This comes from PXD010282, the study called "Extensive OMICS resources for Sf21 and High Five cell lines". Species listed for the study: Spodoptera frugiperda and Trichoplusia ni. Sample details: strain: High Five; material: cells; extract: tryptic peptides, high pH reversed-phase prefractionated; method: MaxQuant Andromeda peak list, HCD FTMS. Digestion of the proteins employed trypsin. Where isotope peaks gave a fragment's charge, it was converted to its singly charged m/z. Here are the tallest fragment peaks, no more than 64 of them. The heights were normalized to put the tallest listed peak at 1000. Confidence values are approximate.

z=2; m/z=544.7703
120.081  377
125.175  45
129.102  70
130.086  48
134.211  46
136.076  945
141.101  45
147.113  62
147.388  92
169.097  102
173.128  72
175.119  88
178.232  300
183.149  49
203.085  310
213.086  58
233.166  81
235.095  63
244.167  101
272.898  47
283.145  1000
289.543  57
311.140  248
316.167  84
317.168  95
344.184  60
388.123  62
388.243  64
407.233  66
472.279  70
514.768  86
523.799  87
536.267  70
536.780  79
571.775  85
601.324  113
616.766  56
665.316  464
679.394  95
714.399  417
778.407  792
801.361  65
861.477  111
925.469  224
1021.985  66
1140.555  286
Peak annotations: 147.113 y1 | 407.233 y3 | 665.316 y5 | 778.407 y6 | 925.469 y7 | 311.140 b2 | 129.102 y1-H2O | 130.086 y1-NH3 | 472.279 y4-CH4SO | 714.399 y6-CH4SO | 861.477 y7-CH4SO | 283.145 a2 | 120.081 imm(F) | 136.076 imm(Y)
Peptide call: YFIEEM[+15.9949]LK (99%)
Modifications: oxidation on M6 | Elemental formula: C51H77N9O15S | Calculated mass: 1087.5260 Da | Mass error: +0.1 ppm | Backbone bonds with an ion: 5 of 7 | Order not fixed by the main ion series: M6-L7